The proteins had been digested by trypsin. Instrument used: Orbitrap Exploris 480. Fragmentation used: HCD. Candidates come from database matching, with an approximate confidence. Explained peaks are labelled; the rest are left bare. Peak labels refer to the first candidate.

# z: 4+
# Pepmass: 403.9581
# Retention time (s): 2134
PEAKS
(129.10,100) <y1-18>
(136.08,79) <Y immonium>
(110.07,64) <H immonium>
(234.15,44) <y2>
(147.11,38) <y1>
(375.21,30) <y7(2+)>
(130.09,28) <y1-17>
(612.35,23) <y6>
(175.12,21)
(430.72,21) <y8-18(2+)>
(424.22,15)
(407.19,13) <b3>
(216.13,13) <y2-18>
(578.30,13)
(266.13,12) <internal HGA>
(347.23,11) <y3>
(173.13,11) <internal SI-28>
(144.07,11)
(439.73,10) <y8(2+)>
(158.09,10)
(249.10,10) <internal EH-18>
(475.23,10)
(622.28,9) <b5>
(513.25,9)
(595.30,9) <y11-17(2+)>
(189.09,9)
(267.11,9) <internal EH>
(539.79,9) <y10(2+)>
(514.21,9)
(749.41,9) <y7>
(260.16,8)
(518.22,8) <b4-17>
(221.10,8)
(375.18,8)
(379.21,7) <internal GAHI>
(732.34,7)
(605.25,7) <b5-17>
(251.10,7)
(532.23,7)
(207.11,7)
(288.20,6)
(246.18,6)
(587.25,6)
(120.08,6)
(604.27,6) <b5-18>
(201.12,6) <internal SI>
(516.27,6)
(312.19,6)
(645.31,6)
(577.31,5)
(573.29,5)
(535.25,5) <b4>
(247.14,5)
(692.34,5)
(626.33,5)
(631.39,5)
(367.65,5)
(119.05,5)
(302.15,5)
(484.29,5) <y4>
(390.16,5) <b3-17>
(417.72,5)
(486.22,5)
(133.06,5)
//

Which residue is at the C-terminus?
That is lysine (K).

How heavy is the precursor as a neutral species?
By the relation M = (m/z − 1.00728) × 4, M is 1611.803 Da.

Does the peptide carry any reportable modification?
Negative.

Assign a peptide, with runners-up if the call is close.
KYDQSIEHGAHISK
Probability correct: 99%